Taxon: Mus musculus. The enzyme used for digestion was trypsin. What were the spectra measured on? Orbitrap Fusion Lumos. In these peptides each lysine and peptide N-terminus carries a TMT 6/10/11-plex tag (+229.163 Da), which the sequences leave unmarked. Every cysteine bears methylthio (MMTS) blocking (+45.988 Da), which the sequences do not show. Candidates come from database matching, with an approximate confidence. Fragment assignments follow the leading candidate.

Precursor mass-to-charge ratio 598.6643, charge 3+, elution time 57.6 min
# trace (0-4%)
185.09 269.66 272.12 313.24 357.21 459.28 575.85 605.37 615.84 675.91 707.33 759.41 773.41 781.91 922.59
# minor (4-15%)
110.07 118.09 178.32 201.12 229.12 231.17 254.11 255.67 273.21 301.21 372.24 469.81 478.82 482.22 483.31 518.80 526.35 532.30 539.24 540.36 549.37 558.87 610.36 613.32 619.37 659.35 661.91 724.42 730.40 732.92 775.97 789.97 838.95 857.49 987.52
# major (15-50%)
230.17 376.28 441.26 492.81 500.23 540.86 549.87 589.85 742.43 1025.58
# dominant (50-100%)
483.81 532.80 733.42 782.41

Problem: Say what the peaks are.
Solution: 118.09: y1 | 185.09: int(PS) | 201.12: int(SL) | 229.12: int(LD) | 230.17: intact tag | 231.17: y2 | 254.11: int(PSS-H2O) | 272.12: int(PSS) | 273.21: a1 | 301.21: b1 | 372.24: b2 | 441.26: b3-H3PO4 | 459.28: y4 | 483.81: b6-H3PO4 2+ | 500.23: int(PSSLD) | 526.35: int(PAK) | 532.80: b6 2+ | 539.24: b3 | 575.85: b8-H3PO4 2+ | 613.32: int(PSSLDL) | 615.84: b8-H2O 2+ | 619.37: b9-H3PO4 2+ | 659.35: b9-H2O 2+ | 675.91: b10-H3PO4 2+ | 707.33: b5 | 730.40: y7 | 733.42: b11-H3PO4 2+ | 773.41: b11-H2O 2+ | 782.41: b11 2+ | 789.97: b12-H3PO4 2+ | 838.95: b12 2+

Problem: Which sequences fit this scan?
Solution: AAS(ph)PAKPSSLDLV [0.99]

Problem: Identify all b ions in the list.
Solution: b1, b2, b3, b5, b6, b11 and b12.

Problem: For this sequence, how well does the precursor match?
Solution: Error in ppm: -1.7 (calculated m/z 598.6653).

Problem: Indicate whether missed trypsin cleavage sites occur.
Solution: Zero missed sites.

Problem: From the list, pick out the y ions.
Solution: y1, y2, y4 and y7.